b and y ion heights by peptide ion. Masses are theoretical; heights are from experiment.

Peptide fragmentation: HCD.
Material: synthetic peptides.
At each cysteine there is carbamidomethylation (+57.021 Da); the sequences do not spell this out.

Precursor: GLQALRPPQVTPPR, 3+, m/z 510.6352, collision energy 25
add_peak(171.113, 121) "b2" | add_peak(175.119, 10) "y1" | add_peak(185.116, 6) "y3²⁺" | add_peak(235.640, 10) "y4²⁺" | add_peak(272.172, 2) "y2" | add_peak(285.174, 3) "y5²⁺" |
add_peak(299.171, 112) "b3" | add_peak(369.224, 60) "y3" | add_peak(370.208, 43) "b4" | add_peak(397.730, 7) "y7²⁺" | add_peak(417.253, 3) "b8²⁺" | add_peak(446.256, 102) "y8²⁺" |
add_peak(470.272, 58) "y4" | add_peak(481.283, 7) "b9²⁺" | add_peak(483.293, 11) "b5" | add_peak(524.307, 158) "y9²⁺" | add_peak(530.817, 9) "b10²⁺" | add_peak(569.341, 51) "y5" |
add_peak(580.849, 421) "y10²⁺" | add_peak(581.341, 227) "b11²⁺" | add_peak(616.367, 999) "y11²⁺" | add_peak(639.394, 33) "b6" | add_peak(680.396, 539) "y12²⁺" | add_peak(697.399, 6) "y6" |
add_peak(794.452, 4) "y7" | add_peak(891.505, 16) "y8" | add_peak(961.558, 4) "b9" | add_peak(1060.626, 2) "b10"

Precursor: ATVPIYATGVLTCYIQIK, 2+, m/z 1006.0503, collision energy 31
add_peak(147.113, 180) "y1" | add_peak(173.092, 188) "b2" | add_peak(260.197, 248) "y2" | add_peak(272.160, 64) "b3" | add_peak(369.213, 297) "b4" | add_peak(388.255, 484) "y3" |
add_peak(482.297, 77) "b5" | add_peak(501.340, 303) "y4" | add_peak(645.361, 39) "b6" | add_peak(648.355, 27) "y11²⁺" | add_peak(664.403, 240) "y5" | add_peak(716.398, 32) "b7" |
add_peak(765.405, 26) "y13²⁺" | add_peak(824.433, 411) "y6" | add_peak(870.474, 310) "y15²⁺" | add_peak(874.467, 28) "b9" | add_peak(920.008, 65) "y16²⁺" | add_peak(925.481, 765) "y7" |
add_peak(1038.565, 991) "y8" | add_peak(1137.634, 278) "y9" | add_peak(1194.655, 999) "y10" | add_peak(1295.703, 848) "y11" | add_peak(1366.740, 624) "y12" | add_peak(1529.803, 398) "y13" |
add_peak(1739.940, 113) "y15"

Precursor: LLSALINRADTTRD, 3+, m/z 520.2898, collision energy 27
add_peak(134.045, 2) "y1" | add_peak(227.175, 122) "b2" | add_peak(314.207, 16) "b3" | add_peak(385.245, 9) "b4" | add_peak(391.194, 1) "y3" | add_peak(417.707, 4) "y7²⁺" |
add_peak(441.282, 1) "b8²⁺" | add_peak(474.728, 22) "y8²⁺" | add_peak(492.241, 24) "y4" | add_peak(498.329, 3) "b5" | add_peak(531.270, 77) "y9²⁺" | add_peak(587.812, 87) "y10²⁺" |
add_peak(607.268, 4) "y5" | add_peak(623.331, 88) "y11²⁺" | add_peak(666.847, 999) "y12²⁺" | add_peak(678.305, 3) "y6" | add_peak(723.389, 105) "y13²⁺"